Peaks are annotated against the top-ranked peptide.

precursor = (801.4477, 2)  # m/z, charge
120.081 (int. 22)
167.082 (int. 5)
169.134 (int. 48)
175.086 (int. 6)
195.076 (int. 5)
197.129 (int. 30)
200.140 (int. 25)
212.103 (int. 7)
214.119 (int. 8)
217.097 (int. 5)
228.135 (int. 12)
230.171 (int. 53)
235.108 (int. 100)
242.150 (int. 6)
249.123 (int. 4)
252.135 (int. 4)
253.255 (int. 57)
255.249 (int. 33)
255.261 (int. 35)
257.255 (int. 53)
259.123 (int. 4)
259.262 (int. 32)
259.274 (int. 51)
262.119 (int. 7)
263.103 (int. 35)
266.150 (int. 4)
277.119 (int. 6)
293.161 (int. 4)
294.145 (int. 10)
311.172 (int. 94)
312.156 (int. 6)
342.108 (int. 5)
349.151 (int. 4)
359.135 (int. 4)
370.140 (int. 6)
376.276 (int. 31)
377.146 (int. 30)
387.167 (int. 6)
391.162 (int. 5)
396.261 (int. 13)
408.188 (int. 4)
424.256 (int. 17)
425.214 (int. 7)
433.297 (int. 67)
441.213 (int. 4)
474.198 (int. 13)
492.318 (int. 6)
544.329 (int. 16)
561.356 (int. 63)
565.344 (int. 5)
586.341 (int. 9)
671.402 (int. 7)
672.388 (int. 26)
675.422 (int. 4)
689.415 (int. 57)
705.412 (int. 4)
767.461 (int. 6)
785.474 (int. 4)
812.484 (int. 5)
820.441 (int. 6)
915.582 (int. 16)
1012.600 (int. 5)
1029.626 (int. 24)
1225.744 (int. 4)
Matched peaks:
m/z 120.081: Imm-F
m/z 169.134: internal PV-CO
m/z 197.129: internal PV
m/z 200.140: internal NI-CO
m/z 212.103: internal NP
m/z 214.119: internal VN
m/z 228.135: internal NI
m/z 230.171: whole tag
m/z 235.108: a2
m/z 242.150: internal LQ
m/z 262.119: internal FN
m/z 263.103: b2
m/z 311.172: internal NPV
m/z 349.151: a3
m/z 359.135: b3-H2O
m/z 376.276: y1
m/z 377.146: b3
m/z 424.256: internal PVNI
m/z 425.214: internal NPVN
m/z 433.297: y2
m/z 474.198: b4
m/z 544.329: y3-NH3
m/z 561.356: y3
m/z 671.402: y4-H2O
m/z 672.388: y4-NH3
m/z 689.415: y4
m/z 785.474: y5-NH3
m/z 915.582: y6
m/z 1012.600: y7-NH3
m/z 1029.626: y7
m/z 1225.744: y9
Best hit: DFNPVNILQQGK[+229.1629], almost certain
Mods: a TMT 6/10/11-plex tag on K12 | Molecular formula: C69[13C]4H117N18[15N]O21 | Error: +2.0 ppm | Intensity explained: 67% | Bond coverage: 9 of 11 | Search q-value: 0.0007 | Measured neutral mass: 1600.881 Da | Residues the ladder does not order: D1-F2

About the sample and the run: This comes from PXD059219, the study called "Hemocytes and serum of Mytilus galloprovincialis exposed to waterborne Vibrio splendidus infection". Organism(s): Mytilus galloprovincialis. Conditions of this sample: run type: fraction series; material: hemocytes; tmt mix: 5 control and 5 Vibrio splendidus infected pools; fraction: high pH fraction 6. Peptides were generated by digestion with trypsin. Which instrument? LTQ Orbitrap Elite.